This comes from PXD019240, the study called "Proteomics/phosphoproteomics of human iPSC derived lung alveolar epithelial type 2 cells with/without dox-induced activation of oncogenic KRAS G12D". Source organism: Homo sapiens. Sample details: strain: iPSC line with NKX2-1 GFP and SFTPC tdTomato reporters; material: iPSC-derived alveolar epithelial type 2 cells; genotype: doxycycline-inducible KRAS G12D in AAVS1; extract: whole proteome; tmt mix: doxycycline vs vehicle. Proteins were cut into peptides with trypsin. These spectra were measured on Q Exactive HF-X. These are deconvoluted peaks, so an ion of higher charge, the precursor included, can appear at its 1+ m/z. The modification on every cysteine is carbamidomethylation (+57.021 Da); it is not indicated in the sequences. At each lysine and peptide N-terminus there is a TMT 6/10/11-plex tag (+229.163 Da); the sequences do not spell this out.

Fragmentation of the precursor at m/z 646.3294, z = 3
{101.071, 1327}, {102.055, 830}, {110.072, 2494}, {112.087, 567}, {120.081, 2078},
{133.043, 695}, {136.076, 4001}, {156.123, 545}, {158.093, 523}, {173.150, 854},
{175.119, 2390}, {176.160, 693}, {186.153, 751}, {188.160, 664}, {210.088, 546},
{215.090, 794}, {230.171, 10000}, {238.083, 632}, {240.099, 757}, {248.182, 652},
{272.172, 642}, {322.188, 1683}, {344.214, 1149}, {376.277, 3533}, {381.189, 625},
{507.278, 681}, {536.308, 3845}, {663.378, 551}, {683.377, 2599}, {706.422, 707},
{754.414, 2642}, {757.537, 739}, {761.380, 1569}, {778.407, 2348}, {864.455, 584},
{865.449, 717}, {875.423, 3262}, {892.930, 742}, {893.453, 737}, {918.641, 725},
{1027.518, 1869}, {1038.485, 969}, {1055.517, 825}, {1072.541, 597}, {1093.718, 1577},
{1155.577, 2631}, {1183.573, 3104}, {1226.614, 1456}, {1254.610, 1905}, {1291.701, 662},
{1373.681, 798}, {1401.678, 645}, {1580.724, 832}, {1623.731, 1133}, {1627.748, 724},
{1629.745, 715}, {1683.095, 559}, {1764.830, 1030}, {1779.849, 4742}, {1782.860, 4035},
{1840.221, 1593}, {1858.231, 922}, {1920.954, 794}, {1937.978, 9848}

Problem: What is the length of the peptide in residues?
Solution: The peptide has 11 residues.

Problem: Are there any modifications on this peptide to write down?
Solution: The answer is no.

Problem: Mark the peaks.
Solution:
376.277	y1
536.308	y2
683.377	y3
754.414	y4
344.214	b1
507.278	b2
663.378	b3
778.407	b4
1055.517	b6
1183.573	b7
1254.610	b8
1401.678	b9
865.449	y5-NH3
761.380	b4-NH3
381.189	b4-NH3²⁺
875.423	b5-NH3
1038.485	b6-NH3
1027.518	a6
1155.577	a7
1226.614	a8
1373.681	a9
101.071	imm. Q
112.087	imm. R-NH3
120.081	imm. F
133.043	imm. C(cam)
136.076	imm. Y
230.171	intact tag

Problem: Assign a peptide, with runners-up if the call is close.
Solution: NYRDNYQAFCK (99%)